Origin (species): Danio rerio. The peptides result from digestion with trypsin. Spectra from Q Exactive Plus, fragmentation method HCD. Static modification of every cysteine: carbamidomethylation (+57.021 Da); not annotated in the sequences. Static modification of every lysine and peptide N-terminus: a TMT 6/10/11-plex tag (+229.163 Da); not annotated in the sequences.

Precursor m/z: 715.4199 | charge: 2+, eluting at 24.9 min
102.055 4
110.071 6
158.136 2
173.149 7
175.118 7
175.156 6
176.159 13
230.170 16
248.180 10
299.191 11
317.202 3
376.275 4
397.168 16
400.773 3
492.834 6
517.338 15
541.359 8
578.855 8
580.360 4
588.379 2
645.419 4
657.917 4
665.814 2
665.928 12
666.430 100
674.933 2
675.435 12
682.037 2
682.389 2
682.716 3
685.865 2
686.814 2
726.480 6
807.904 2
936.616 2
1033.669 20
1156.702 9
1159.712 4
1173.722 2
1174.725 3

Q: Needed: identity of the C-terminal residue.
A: That is arginine (R).

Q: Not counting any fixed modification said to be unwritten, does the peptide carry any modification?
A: Yes - phosphorylation on S1.

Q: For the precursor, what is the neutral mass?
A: 1428.825 Da [(m/z − 1.00728) × 2].

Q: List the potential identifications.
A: S[Phospho]PPIPPKR
Certainty: 0.95
Other candidates: none found

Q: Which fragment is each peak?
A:
175.118,y1
230.170,tag ion
397.168,b1
517.338,y7²⁺
666.430,prec-H3PO4²⁺
726.480,y4
936.616,y6
1033.669,y7

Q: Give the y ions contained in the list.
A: y1, y4, y6 and y7.

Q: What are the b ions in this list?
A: b1.